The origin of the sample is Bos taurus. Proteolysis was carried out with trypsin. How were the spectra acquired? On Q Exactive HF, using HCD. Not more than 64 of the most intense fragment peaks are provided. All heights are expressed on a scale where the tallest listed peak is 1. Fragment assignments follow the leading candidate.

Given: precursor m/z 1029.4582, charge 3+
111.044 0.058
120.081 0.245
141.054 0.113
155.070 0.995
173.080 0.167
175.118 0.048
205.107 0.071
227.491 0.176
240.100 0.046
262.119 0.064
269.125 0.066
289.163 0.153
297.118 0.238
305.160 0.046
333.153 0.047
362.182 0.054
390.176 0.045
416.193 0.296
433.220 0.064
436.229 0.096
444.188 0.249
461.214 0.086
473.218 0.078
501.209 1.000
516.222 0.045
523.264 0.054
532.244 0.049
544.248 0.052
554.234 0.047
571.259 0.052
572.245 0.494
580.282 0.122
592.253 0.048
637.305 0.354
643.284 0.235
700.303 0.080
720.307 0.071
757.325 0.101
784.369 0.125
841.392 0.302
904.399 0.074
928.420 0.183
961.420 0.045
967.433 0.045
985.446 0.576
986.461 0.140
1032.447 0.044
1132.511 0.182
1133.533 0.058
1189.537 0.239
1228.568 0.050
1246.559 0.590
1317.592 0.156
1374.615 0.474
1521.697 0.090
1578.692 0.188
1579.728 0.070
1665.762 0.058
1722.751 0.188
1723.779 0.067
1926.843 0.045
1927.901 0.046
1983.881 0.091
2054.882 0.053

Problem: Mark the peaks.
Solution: imm. F 120.08, y1 175.12, b3 240.10, GFG internal 262.12, a4 269.13, y3 289.16, b4 297.12, GAGF internal 333.15, a5 416.19, y4 436.23, b5 444.19, b6 501.21, y5 523.26, a7 544.25, b7-H2O 554.23, b7 572.25, y6 580.28, y7 637.31, b8 643.28, b9 700.30, b10 757.33, y8 784.37, y9 841.39, b11 904.40, y10 928.42, b12 961.42, y11-H2O 967.43, y11 985.45, b13 1032.45, y12 1132.51, y13 1189.54, y14 1246.56, y15 1317.59, y16 1374.62, y17 1521.70, y18 1578.69, y20 1722.75, y22 1926.84, y23 1983.88, y24 2054.88

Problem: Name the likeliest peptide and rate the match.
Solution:
- (pyro)-QGAGFGAAGGFGAAGGFGSGFGAGGFGSGFGGSFGGR (confidence 0.99)

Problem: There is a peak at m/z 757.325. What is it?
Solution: m/z 757.325 = b10; the first 10 residues (QGAGFGAAGG), charge 1+.